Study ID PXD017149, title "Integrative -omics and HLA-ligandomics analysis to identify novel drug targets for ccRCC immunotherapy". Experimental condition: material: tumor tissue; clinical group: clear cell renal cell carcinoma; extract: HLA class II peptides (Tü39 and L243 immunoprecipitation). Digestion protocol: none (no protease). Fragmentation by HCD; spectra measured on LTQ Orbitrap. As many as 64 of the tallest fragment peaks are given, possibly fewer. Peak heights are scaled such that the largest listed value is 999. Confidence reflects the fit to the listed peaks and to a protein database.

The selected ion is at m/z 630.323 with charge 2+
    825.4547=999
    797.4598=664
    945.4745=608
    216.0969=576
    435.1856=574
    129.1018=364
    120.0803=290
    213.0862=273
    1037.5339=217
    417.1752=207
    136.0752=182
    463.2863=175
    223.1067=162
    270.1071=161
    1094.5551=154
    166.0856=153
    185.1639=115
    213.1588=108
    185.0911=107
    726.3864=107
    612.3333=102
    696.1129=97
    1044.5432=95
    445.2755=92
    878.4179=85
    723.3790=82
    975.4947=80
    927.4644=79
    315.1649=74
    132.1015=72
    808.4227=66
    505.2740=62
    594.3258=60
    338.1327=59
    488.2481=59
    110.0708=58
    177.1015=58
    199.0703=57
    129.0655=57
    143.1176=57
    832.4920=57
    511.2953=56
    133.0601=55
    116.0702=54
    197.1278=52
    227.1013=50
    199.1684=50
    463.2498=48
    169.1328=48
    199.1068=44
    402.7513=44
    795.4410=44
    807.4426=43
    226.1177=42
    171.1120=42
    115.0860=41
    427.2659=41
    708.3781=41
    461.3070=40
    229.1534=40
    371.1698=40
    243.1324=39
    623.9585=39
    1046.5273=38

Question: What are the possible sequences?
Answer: TNVPRASVPDGF
Probability: 99%

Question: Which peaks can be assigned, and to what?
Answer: b_8 = 825.4547; a_8 = 797.4598; y_9 = 945.4745; b_2 = 216.0969; y_4 = 435.1856; immonium F = 120.0803; int PD = 213.0862; b_10 = 1037.5339; y_4-H2O = 417.1752; y_2 = 223.1067; int PDG = 270.1071; b_11 = 1094.5551; y_1 = 166.0856; int PD-CO = 185.0911; b_7 = 726.3864; y_10 = 1044.5432; y_9-H2O = 927.4644; b_3 = 315.1649; b_8-NH3 = 808.4227; y_3 = 338.1327; b_2-NH3 = 199.0703; int PRASV = 511.2953; int VP = 197.1278; int VP-CO = 169.1328; b_8-H2O = 807.4426; b_7-H2O = 708.3781

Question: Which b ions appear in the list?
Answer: b2, b3, b7, b8, b10 and b11.

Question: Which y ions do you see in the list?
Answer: y1, y2, y3, y4, y9 and y10.

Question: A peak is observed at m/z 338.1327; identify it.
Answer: For m/z 338.1327, the assignment is y_3: the last 3 residues (DGF), charge 1+.